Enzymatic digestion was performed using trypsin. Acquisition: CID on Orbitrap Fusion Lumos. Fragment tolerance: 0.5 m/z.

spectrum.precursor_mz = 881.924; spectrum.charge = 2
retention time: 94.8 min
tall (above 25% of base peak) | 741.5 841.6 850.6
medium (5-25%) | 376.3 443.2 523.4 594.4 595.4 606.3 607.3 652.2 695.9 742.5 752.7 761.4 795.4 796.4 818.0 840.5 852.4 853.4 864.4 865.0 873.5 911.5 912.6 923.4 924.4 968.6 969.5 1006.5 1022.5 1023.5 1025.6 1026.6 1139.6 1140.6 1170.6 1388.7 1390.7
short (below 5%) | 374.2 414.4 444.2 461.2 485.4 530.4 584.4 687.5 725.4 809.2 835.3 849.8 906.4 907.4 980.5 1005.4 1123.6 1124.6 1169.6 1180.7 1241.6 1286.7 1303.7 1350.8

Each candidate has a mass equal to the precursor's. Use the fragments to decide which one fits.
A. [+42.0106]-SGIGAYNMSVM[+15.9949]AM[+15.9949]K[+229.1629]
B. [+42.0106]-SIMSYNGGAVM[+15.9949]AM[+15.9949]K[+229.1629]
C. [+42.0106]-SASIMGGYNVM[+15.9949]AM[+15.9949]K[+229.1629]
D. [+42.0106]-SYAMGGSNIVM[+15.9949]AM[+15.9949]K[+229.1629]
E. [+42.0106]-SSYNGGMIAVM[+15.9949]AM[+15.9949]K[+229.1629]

Pick B, [+42.0106]-SIMSYNGGAVM[+15.9949]AM[+15.9949]K[+229.1629]. For the b and y ions, the match counts are 8 for A, 17 for B, 9 for C, 10 for D and 11 for E.

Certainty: near certain
Labelled peaks: 376.3 (y1 +K[+229.1629]) | 523.4 (y2 +M[+15.9949]) | 594.4 (y3 +A) | 741.5 (y4 +M[+15.9949]) | 840.5 (y5 +V) | 911.5 (y6 +A) | 968.6 (y7 +G) | 1025.6 (y8 +G) | 1139.6 (y9 +N) | 374.2 (b3 +[+42.0106]-SIM) | 461.2 (b4 +S) | 795.4 (b7 +YNG) | 852.4 (b8 +G) | 923.4 (b9 +A) | 1022.5 (b10 +V) | 1169.6 (b11 +M[+15.9949]) | 443.2 (b4-H2O) | 606.3 (b5-H2O) | 835.3 (b8-NH3) | 906.4 (b9-NH3) | 1005.4 (b10-NH3) | 595.4 (y3 13C) | 742.5 (y4 13C)